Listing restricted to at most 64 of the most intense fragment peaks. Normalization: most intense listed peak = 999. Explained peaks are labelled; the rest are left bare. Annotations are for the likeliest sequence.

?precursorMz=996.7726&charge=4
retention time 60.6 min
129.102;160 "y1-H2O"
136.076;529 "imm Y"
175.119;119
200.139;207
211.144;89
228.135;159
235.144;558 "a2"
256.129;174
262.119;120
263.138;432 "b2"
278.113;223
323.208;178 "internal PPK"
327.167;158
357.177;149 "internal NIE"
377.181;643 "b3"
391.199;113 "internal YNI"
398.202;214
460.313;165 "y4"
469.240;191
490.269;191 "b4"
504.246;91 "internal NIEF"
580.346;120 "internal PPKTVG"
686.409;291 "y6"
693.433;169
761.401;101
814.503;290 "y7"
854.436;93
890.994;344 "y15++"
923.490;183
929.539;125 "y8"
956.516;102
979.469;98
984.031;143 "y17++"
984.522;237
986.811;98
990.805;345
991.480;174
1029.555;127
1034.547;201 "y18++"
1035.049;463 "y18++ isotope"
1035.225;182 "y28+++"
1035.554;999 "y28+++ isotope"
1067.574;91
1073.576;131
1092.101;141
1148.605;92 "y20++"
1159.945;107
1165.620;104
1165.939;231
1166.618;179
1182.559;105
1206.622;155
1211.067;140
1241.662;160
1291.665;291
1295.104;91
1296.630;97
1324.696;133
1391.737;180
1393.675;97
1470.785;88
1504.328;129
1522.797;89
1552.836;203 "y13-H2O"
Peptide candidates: {"VYNIEFNPPKTVGIDDLTGEPLIQREDDKPETVIK at M+1": 0.85}
Modified residues: none | Molecular formula: C178H284N44O59 | Intensity explained: 52% | Bond coverage: 12 of 34 | Residues the ladder does not order: V1-Y2, E5-N7, P8-D15, D16-L17, G19-E20, P21-D27, P30-E31, T32-K35

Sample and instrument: This one is from Homo sapiens. The sample: clinical group: histologically normal; time: fetal; material: ovary; extract: basic reversed-phase peptide fractionation; method: basic reversed-phase fractionation, LTQ Orbitrap Elite; fraction: 19. The protein sample was treated with trypsin for digestion. Which fragmentation method? HCD.